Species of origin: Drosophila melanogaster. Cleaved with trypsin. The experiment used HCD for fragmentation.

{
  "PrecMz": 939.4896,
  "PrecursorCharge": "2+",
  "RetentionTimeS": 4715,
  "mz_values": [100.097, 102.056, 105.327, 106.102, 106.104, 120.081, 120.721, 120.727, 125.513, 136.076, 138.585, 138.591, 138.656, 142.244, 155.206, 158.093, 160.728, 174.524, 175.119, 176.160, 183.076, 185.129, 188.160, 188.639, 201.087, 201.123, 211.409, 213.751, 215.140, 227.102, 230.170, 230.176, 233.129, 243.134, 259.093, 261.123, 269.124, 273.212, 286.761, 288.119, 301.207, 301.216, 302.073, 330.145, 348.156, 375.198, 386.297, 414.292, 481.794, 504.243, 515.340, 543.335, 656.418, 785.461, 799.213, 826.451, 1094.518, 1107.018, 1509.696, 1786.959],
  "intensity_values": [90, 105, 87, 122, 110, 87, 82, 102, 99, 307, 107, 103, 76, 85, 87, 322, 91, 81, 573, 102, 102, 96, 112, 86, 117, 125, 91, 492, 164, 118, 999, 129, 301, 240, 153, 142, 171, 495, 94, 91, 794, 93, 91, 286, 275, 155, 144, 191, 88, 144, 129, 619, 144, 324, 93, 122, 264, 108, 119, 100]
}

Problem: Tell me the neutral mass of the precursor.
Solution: A neutral mass of 1876.965 Da follows from (m/z − 1.00728) × 2.

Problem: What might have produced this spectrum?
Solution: (tmt)-ALEIEPYSIEEAER (confidence 99%)

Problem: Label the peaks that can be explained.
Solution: 175.12 y1; 375.20 y3; 504.24 y4; 301.21 b1; 414.29 b2; 543.34 b3; 656.42 b4; 785.46 b5; 158.09 y1-NH3; 273.21 a1; 386.30 a2; 515.34 a3; 330.15 internal PYS-H2O; 348.16 internal PYS; 102.06 imm(E); 136.08 imm(Y); 230.17 tag ion

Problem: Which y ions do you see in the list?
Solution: y1, y3 and y4.

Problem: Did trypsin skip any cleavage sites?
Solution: Zero.

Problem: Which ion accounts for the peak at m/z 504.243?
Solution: The signal at m/z 504.243 corresponds to y4, namely the last 4 residues (EAER), charge 1+.

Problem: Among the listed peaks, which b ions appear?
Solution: b1, b2, b3, b4 and b5.